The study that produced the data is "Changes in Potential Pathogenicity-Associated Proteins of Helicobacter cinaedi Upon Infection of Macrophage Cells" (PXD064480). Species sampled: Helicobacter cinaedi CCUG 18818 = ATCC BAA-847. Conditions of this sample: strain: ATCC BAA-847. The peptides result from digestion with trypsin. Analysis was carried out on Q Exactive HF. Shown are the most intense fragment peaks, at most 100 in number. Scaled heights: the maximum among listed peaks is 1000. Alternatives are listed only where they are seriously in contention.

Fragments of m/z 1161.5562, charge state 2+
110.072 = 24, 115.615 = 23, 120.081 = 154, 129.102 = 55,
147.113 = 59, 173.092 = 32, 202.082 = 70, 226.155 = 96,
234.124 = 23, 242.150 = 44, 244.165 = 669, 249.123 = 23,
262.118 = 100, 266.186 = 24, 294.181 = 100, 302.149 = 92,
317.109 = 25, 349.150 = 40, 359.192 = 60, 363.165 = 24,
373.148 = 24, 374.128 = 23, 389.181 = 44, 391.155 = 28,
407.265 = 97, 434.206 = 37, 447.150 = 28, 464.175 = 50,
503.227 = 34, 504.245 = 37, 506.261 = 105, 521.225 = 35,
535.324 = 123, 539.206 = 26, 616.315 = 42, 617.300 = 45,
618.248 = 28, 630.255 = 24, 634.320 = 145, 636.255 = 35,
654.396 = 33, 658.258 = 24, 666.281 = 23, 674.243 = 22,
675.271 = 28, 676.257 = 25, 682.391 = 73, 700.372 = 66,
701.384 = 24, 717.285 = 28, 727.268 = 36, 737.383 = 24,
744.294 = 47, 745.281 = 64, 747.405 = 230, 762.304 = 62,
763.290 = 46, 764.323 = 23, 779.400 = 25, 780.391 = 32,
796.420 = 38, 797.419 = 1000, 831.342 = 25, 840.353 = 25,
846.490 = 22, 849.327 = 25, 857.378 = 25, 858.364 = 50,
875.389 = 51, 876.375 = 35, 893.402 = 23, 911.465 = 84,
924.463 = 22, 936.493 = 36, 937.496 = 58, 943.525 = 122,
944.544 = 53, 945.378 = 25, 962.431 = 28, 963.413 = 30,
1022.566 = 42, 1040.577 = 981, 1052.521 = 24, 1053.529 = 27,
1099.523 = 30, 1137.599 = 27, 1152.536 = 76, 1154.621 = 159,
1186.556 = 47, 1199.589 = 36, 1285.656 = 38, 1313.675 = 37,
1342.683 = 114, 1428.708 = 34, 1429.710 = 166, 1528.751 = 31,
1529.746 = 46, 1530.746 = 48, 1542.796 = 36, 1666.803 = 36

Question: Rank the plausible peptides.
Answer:
  ATFNSDGSLSGMNPPVLQFDPK: firm

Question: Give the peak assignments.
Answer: 147.113 = y1, 244.165 = y2, 359.192 = y3, 506.261 = y4, 634.320 = y5, 747.405 = y6, 943.525 = y8, 1040.577 = y9, 1154.621 = y10, 1285.656 = y11, 1342.683 = y12, 1429.710 = y13, 1542.796 = y14, 173.092 = b2, 434.206 = b4, 893.402 = b9, 129.102 = y1-H2O, 226.155 = y2-H2O, 616.315 = y5-H2O, 1022.566 = y9-H2O, 1137.599 = y10-NH3, 302.149 = b3-H2O, 503.227 = b5-H2O, 618.248 = b6-H2O, 675.271 = b7-H2O, 676.257 = b7-NH3, 762.304 = b8-H2O, 763.290 = b8-NH3, 875.389 = b9-H2O, 876.375 = b9-NH3, 963.413 = b10-NH3, 202.082 = int NS, 234.124 = int FN-CO, 242.150 = int LQ, 249.123 = int TF, 262.118 = int FN, 294.181 = int PPV, 317.109 = int NSD, 349.150 = int FNS, 363.165 = int TFN, 374.128 = int NSDG, 407.265 = int PPVL, 464.175 = int FNSD, 504.245 = int LQFD, 535.324 = int PPVLQ, 682.391 = int PPVLQF, 120.081 = immonium F

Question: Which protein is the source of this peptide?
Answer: Flagellar hook protein FlgE (flgE, A0AAI8QG01), residues 538 to 559.

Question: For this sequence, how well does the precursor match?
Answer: Theoretical m/z 1161.5572; mass error -0.8 ppm.